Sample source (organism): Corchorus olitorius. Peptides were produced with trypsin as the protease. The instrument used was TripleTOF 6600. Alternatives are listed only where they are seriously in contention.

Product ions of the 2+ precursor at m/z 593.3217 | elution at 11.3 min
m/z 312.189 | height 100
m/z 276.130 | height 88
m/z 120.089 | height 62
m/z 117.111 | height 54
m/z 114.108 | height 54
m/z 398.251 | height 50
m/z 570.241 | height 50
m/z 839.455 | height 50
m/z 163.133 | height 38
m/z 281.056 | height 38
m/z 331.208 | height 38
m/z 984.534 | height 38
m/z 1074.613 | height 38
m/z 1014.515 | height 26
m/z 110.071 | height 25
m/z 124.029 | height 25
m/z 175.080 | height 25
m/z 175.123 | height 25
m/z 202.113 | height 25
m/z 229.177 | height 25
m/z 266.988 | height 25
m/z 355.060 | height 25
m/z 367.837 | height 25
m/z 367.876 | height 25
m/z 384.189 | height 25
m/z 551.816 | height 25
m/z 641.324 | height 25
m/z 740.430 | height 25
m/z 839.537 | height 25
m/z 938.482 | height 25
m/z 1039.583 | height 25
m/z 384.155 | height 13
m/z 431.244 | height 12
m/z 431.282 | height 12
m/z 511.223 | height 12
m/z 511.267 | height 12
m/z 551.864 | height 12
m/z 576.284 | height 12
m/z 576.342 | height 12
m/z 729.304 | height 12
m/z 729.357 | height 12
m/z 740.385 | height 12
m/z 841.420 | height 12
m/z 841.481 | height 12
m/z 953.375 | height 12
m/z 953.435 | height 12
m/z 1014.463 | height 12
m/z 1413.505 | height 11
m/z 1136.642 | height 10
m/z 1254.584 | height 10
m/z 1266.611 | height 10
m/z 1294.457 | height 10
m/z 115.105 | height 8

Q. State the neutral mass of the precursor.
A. By the relation M = (m/z − 1.00728) × 2, M is 1184.629 Da.

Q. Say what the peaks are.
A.
y1 175.123
y5 641.324
y6 740.385
y7 839.455
b3 276.130
y10-NH3^2 511.267
Imm-H 110.071

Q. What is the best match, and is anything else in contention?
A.
1) FGAAVVSLEHR | 0.99

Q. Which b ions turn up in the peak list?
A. b3.

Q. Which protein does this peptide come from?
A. Zinc finger, B-box (COLO4_21956, A0A1R3IPT6), residues 296 to 306.